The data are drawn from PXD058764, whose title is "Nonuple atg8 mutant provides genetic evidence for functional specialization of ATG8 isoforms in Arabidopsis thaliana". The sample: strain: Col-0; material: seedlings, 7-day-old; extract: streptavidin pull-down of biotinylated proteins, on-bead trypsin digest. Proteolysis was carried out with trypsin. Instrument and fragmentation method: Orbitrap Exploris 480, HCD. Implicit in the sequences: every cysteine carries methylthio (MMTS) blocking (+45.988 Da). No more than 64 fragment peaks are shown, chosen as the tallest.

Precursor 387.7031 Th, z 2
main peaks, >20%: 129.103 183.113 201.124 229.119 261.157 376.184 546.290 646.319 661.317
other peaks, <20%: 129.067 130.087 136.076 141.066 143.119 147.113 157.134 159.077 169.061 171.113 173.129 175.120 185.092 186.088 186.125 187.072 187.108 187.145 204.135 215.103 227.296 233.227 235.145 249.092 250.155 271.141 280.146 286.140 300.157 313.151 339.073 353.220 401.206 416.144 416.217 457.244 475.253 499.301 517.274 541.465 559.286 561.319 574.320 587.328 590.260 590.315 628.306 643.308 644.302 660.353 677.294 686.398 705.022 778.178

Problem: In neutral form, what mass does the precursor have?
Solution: Result 773.392 Da; calc: (m/z − 1.00728) × 2.

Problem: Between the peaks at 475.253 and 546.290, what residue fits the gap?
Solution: Taking the difference yields 71.037, in agreement with alanine (A), residue mass 71.037.

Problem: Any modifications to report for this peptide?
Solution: No, none.

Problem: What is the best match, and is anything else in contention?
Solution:
1. LDAVDGGK (99%)

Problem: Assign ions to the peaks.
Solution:
147.113  y1
204.135  y2
261.157  y3
376.184  y4
475.253  y5
546.290  y6
661.317  y7
229.119  b2
300.157  b3
129.103  y1-H2O
130.087  y1-NH3
186.125  y2-H2O
187.108  y2-NH3
457.244  y5-H2O
643.308  y7-H2O
201.124  a2
143.119  internal AV-CO
159.077  internal DA-CO
171.113  internal AV
187.072  internal DA
215.103  internal VD
286.140  internal DAV

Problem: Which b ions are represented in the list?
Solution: b2 and b3.